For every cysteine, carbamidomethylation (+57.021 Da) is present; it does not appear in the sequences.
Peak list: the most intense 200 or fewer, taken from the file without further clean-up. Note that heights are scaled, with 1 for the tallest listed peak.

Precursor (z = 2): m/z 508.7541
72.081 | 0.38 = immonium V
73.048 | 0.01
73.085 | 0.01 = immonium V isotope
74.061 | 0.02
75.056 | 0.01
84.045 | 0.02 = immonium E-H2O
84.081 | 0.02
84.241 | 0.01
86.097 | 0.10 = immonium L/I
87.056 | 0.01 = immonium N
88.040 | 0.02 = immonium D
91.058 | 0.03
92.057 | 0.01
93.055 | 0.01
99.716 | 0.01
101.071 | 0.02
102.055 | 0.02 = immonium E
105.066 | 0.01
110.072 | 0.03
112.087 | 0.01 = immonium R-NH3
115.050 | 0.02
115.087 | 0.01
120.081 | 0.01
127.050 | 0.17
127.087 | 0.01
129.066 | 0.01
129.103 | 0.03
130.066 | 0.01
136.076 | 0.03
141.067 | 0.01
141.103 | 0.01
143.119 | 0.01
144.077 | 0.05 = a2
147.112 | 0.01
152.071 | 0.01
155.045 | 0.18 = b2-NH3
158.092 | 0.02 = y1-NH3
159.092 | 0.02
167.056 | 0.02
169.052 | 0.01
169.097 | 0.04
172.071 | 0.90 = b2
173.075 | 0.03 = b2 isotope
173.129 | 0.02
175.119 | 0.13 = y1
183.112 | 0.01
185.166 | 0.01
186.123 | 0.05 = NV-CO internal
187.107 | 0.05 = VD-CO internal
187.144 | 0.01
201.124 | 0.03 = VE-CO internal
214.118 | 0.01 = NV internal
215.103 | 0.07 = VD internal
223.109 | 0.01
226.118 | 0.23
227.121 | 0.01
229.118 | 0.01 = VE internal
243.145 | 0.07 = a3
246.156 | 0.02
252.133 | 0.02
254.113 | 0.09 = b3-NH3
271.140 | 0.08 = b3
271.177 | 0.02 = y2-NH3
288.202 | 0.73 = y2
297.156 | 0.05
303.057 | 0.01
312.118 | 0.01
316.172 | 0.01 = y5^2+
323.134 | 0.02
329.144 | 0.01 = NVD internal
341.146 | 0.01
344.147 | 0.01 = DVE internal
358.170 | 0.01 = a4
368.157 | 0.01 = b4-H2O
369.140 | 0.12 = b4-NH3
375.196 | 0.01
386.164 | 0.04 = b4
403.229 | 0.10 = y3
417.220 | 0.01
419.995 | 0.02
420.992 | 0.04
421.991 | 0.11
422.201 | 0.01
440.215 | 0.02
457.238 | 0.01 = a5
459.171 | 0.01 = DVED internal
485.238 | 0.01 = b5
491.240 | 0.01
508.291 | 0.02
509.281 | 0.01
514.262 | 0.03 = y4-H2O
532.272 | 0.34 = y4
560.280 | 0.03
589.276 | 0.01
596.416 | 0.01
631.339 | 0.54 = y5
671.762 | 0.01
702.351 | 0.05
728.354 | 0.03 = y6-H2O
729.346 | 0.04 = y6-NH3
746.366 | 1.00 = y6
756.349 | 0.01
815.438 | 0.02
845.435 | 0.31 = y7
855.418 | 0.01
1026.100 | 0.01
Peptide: GNVDVEDLR 0.99
Mods: none | Chemical formula: C41H69N13O17 | Error: +0.2 ppm | Share of listed intensity explained: 80% | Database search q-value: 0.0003 | Protein's organism: Pseudomonas aeruginosa | Measured neutral mass: 1015.494 Da

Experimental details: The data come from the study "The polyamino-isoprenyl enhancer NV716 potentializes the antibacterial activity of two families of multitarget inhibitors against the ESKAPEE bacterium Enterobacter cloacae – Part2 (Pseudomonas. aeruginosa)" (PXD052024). In terms of species, the sample is from Pseudomonas aeruginosa BWHPSA046. enzyme=trypsin. Source instrument: Q Exactive Plus. Charge deconvolution was applied to those fragments whose charge was readable.